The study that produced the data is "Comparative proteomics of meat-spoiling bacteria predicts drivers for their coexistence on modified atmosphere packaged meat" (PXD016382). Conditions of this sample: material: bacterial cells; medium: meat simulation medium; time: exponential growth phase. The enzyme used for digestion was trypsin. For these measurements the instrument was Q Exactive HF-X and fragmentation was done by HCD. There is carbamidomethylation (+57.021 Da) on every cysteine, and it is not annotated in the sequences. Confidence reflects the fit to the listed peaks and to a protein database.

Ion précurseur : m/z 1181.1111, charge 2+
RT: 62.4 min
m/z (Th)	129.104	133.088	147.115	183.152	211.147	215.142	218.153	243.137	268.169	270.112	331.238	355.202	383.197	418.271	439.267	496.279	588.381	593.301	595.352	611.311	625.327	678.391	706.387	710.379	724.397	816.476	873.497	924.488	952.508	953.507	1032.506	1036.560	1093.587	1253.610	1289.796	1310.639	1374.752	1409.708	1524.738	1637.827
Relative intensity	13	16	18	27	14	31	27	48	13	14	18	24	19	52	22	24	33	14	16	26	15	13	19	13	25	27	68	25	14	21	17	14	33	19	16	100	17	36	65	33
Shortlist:
  ELVDGPILDVGCGYGPMGLSLAK	high
Chemical formula: C104H169N25O33S2; Precursor mass error: +13.6 ppm; Bonds covered: 17 of 22; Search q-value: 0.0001; From protein: Class I SAM-dependent methyltransferase (RAK27_12575, A0AAW9K4J4); Position in protein: 57-79; Protein's organism: Carnobacterium maltaromaticum
Peak labels: y13 at 1310.639; y9 at 873.497; y15 at 1524.738; y4 at 418.271; b2 at 243.137; y14 at 1409.708; y16 at 1637.827; y11 at 1093.587; y6 at 588.381; a2 at 215.142; y8 at 816.476; y2 at 218.153; int. PI-CO at 183.152; b6 at 611.311; b7 at 724.397; y18++ at 924.488; int. DGPI at 383.197; y12 at 1253.610; b7-H2O at 706.387; y1 at 147.115; y3 at 331.238; int. PILDVG at 595.352; int. DGP at 270.112; b9 at 952.508; b6-H2O at 593.301; y10 at 1036.560; int. PI at 211.147; y1-H2O at 129.104; int. GPI at 268.169